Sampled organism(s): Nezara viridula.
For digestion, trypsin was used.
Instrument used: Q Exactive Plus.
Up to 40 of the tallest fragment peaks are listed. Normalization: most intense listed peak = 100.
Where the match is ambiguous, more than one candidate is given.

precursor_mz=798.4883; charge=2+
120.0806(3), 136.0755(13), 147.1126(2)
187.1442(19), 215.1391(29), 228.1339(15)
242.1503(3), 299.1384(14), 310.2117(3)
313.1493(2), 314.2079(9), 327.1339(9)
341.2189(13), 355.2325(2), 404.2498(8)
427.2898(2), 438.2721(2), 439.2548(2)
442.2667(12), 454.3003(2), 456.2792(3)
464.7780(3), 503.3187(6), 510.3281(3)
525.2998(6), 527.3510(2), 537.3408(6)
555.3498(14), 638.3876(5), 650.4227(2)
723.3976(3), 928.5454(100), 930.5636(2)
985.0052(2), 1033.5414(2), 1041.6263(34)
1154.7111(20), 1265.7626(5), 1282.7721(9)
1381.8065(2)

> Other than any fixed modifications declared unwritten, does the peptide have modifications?
No, none to report.

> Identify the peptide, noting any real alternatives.
1. TLVQLLPSQIVLGSK (confident)

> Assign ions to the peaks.
y1 = 147.1126 | a2 = 187.1442 | b2 = 215.1391 | int. VQ = 228.1339 | int. QL = 242.1503 | int. PSQ = 313.1493 | b3 = 314.2079 | int. LVQ = 341.2189 | int. QLL = 355.2325 | y4 = 404.2498 | b4 = 442.2667 | int. LVQL = 454.3003 | y9^2 = 464.7780 | y5 = 503.3187 | int. PSQIV = 525.2998 | a5 = 527.3510 | b5-18 = 537.3408 | b5 = 555.3498 | int. PSQIVL = 638.3876 | b6-18 = 650.4227 | y9 = 928.5454 | y10 = 1041.6263 | y11 = 1154.7111 | y12 = 1282.7721

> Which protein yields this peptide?
CCAAT-binding factor domain-containing protein (NEZAVI_LOCUS10872, A0A9P0MTF4), residues 99 to 113.

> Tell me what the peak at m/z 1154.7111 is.
The ion at m/z 1154.7111 is y11, corresponding to the last 11 residues (LLPSQIVLGSK), charge 1+.

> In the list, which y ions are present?
y1, y4, y5, y9, y10, y11 and y12.

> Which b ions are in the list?
b2, b3, b4 and b5.